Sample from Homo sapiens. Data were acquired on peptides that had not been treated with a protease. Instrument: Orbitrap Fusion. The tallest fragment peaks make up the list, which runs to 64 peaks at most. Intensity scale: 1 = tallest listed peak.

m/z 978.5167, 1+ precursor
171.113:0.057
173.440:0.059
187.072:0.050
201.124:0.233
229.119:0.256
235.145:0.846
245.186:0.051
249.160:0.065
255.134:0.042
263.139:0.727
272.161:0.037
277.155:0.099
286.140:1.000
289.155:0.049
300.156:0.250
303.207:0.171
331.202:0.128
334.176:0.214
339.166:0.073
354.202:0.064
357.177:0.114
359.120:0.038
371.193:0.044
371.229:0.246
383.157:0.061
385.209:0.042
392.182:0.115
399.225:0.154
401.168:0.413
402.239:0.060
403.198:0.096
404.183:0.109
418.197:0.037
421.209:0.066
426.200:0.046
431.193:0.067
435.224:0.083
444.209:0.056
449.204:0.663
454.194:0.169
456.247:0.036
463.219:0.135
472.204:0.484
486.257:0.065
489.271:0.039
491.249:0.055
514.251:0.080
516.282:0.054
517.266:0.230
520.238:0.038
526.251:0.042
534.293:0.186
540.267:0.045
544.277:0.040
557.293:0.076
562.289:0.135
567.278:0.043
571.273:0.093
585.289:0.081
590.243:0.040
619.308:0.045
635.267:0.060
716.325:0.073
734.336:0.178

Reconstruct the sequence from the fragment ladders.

A neutral mass of 977.509 Da follows from the precursor at m/z 978.5167 with charge 1+.

b ions in order from the N-terminus, measured from a proton (1.007):
b2 263.139: +262.132 = a gap that fits V + Y (order open)
b3 334.176: +71.037 = A
b4 449.204: +115.028 = D
b5 562.289: +113.085 = L/I
b6 619.308: +57.019 = G
b7 734.336: +115.028 = D
The whole peptide (MH+ - H2O) lies 226.17 above the last b ion, matching a mass that would fit L/I + L/I

These singly charged ions give only part of the sequence: [262.132]ADLGD[226.17]. Mass does not tell L from I, so L stands for either.

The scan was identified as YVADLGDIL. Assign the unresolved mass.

262.132: YV, 262.132 by calculation
226.17: IL, 226.168 by calculation
Peptide mass: 977.507 Da (calculated).

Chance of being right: 0.99
Fragment matches: a2+ at 235.145 | y2+ at 245.186 | b2+ at 263.139 | internal VAD at 286.140 | internal ADL at 300.156 | b3+ at 334.176 | internal ADLG at 357.177 | y4-H2O+ at 399.225 | internal DLGD at 401.168 | a4+ at 421.209 | b4-H2O+ at 431.193 | b4+ at 449.204 | a5+ at 534.293 | b5-H2O+ at 544.277 | b5+ at 562.289 | b6+ at 619.308 | b7-H2O+ at 716.325 | b7+ at 734.336